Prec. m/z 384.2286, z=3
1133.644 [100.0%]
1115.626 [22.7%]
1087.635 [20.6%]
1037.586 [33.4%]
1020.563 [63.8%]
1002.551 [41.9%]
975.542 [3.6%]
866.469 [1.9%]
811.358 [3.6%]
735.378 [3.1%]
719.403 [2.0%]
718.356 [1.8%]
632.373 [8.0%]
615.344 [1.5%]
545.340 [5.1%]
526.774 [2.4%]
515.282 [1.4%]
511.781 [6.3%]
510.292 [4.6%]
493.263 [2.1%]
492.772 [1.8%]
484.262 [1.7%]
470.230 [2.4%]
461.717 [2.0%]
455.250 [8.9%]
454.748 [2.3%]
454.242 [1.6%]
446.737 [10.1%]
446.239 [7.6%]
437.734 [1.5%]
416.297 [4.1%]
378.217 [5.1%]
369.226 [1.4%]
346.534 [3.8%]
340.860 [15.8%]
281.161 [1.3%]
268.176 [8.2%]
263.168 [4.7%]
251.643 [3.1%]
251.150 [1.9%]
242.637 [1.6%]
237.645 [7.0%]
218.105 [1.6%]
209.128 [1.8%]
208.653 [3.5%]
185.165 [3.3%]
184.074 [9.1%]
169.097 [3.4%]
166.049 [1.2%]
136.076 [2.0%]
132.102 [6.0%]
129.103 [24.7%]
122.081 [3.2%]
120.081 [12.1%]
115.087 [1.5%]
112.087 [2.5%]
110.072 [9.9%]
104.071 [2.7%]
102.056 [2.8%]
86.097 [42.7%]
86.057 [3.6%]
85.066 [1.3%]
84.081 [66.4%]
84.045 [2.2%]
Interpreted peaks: y1 = 132.102 | y3 = 416.297 | y3^2+ = 208.653 | y4 = 545.340 | y5 = 632.373 | y6 = 719.403 | y7 = 866.469 | b6 = 735.378 | b7^2+ = 446.239 | b8^2+ = 510.292 | y5-NH3 = 615.344 | b2-NH3 = 268.176 | b4-H2O^2+ = 251.150 | b4-NH3^2+ = 251.643 | b6-NH3 = 718.356 | b7-NH3^2+ = 437.734 | b8-NH3 = 1002.551 | imm(E-H2O) = 84.045 | imm(K-NH3) = 84.081 | imm(L/I) = 86.097 | imm(E) = 102.056 | imm(R-NH3) = 112.087 | imm(F) = 120.081
First choice: KRFSSERKL
Est. probability: 0.99
Also possible: nothing close
Monoisotopic mass: 1149.6618 Da
Error: +1.8 ppm
Cleavages seen: 7 of 8
Protein: Protein VAC14 homolog (VAC14, Q08AM6)
Residues: 536-544
Order not fixed by the main ion series: K1-R2

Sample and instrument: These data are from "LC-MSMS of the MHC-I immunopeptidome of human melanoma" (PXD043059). Sample organism: Homo sapiens. The analysis was done without digesting the sample with a protease. The spectra were recorded on orbitrap.